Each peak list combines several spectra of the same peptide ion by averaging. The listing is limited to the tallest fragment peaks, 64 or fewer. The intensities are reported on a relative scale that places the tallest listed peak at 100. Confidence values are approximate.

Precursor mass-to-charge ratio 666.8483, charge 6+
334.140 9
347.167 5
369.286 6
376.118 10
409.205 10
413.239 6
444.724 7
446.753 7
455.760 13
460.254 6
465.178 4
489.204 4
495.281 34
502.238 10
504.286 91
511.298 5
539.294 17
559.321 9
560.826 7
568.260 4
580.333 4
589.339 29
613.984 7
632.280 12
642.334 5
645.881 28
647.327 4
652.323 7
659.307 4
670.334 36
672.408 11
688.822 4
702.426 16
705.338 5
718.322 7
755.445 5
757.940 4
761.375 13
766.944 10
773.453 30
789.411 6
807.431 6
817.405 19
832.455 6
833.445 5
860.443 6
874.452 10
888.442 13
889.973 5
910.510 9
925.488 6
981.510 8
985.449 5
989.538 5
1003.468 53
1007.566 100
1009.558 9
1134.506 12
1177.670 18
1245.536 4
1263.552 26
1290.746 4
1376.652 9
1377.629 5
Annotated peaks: y14^2 = 761.375, y16^2 = 874.452, y18^2 = 981.510, b19-17^2 = 860.443, y8 = 925.488, y12^2 = 647.327
Proposed peptide: VGAAVGAGAGNEERVDALVAAGVDVLLIDSSHGHSEGVLQR, weak

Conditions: The sample originates from Escherichia coli. Method used for fragmentation: HCD.